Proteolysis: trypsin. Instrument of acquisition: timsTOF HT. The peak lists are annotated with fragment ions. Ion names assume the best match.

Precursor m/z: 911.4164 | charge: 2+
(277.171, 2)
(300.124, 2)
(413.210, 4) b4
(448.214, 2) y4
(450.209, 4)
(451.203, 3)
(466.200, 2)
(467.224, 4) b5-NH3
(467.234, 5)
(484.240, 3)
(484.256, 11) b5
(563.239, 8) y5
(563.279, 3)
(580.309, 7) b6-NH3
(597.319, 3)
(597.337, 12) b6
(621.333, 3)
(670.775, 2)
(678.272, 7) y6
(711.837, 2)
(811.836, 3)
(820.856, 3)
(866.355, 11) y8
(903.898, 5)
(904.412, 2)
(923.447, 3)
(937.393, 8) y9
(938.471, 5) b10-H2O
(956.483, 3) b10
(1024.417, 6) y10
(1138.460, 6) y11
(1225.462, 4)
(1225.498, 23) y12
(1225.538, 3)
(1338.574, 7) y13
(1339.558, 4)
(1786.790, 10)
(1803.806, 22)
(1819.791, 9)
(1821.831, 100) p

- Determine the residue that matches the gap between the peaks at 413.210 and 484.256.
  The match is alanine (A): gap 71.046, residue mass 71.037.

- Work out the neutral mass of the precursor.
  In daltons, 1820.818, from (m/z − 1.00728) × 2.

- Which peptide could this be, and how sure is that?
  LANNALSNSASTN[+0.9840]DGDTR (confidence 99%)

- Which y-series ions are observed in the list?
  y4, y5, y6, y8, y9, y10, y11, y12 and y13.

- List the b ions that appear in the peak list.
  b4, b5, b6 and b10.

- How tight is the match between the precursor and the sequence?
  Referenced to the computed m/z of 911.4141, the error is +2.5 ppm.

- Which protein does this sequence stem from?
  GEVED domain-containing protein (D1632_15945, A0A3M7LAN5), residues 1209 to 1226; it is shared, with other genes numbering 1.